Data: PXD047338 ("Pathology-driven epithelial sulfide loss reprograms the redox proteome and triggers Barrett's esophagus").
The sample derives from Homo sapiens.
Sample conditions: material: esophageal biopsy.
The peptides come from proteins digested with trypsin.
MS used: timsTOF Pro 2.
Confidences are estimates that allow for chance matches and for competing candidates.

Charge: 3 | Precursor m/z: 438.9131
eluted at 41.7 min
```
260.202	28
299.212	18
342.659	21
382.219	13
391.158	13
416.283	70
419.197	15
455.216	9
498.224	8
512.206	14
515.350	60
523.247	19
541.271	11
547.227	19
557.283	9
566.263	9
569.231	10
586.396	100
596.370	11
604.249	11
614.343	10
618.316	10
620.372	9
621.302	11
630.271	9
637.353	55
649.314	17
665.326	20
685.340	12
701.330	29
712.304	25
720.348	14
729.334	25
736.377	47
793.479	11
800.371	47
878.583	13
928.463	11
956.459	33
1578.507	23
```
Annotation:
y2 260.202
y4 416.283
y5 515.350
b4 547.227
y6 586.396
b5 630.271
b6-NH3 712.304
b6 729.334
b7-CH4SO 736.377
b7 800.371
a9 928.463
b9 956.459
Hits:
* DM(ox)RQT(-h2o)VAVGVIK [probable]
PTMs: oxidation on M2 and dehydration on T5; Intensity explained: 52%; Measured neutral mass: 1313.717 Da